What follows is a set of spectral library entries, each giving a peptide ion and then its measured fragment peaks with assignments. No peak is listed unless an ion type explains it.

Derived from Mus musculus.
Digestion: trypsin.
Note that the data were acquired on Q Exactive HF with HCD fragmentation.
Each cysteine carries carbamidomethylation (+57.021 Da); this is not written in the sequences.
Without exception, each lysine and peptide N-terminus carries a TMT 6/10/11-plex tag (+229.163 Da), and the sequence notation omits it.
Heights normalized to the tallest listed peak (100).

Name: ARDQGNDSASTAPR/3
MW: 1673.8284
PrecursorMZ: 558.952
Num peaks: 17
157.1085 9 y1-H2O
158.0927 27 y1-NH3
175.1192 82 y1
230.1706 37 cleaved tag
255.1455 100 y2-NH3
272.1721 15 y2
444.2570 8 y4
493.7481 15 b7^2
531.2886 35 y5
537.2637 11 b8^2
555.3099 15 b3-NH3
572.3361 11 b3
602.3262 34 y6
683.3702 9 b4-NH3
689.3582 42 y7
740.3916 9 b5-NH3
804.3856 8 y8
Confidence: 0.99

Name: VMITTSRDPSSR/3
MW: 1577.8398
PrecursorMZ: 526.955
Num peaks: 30
157.0973 5 int. PS-CO
158.0926 11 y1-NH3
175.1193 24 y1
185.0924 6 int. PS
203.1029 2 int. TT
230.1706 32 cleaved tag
245.1247 6 y2-NH3
254.1138 2 int. PSS-H2O
262.1513 3 y2
272.1245 2 int. PSS
301.2437 9 a1
329.2386 23 b1
332.1566 4 y3-NH3
349.1832 4 y3
428.2255 12 y4-H2O
429.2096 11 y4-NH3
432.2842 4 a2
446.2361 100 y4
460.2794 39 b2
509.7999 3 b7^2
544.2363 4 y5-NH3
545.3692 4 a3
561.2632 5 y5
567.3141 8 b8^2
573.3640 15 b3
656.4008 7 b4-H2O
674.4120 6 b4
787.3710 3 y7-NH3
888.4171 3 y8-NH3
989.4654 5 y9-NH3
Confidence: 0.99

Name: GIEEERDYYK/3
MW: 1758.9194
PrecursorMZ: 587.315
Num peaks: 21
136.0757 56 imm Y
230.1703 100 cleaved tag
241.0816 3 int. EE-H2O
259.0924 6 int. EE
259.1966 5 a1
287.1912 22 b1
372.2806 14 a2
376.2752 51 y1
400.2755 21 b2
501.3229 13 a3
529.3184 38 b3
529.7703 5 b7^2
539.3391 32 y2
551.7909 10 y6^2
630.3666 13 a4
658.3612 32 b4
702.4024 19 y3
759.4077 8 a5
787.4036 12 b5
817.4328 16 y4
1041.5050 11 b7-NH3
Confidence: 0.99